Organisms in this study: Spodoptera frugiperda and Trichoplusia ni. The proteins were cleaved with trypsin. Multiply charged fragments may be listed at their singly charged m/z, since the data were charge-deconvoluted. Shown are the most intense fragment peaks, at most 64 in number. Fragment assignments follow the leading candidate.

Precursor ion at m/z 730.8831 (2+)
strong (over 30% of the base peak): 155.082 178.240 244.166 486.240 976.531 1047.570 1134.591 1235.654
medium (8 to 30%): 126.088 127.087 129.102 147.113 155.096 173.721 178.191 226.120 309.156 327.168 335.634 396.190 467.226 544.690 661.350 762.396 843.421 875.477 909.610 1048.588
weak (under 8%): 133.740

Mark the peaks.
147.11,y1 +K
661.35,y6
762.40,y7 +T
875.48,y8 +L
976.53,y9 +T
1047.57,y10 +A
1134.59,y11 +S
1235.65,y12 +T
155.08,b2 +GP
226.12,b3 +A
327.17,b4 +T
129.10,y1-H2O
309.16,b4-H2O
396.19,b5-H2O
467.23,b6-H2O
127.09,a2

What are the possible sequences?
GPATSATLTSQDALK (high, 99%)

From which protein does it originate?
Pyruvate dehydrogenase E1 component subunit alpha (LOC113499844, A0A7E5W6S4, Trichoplusia ni), residues 53 to 67.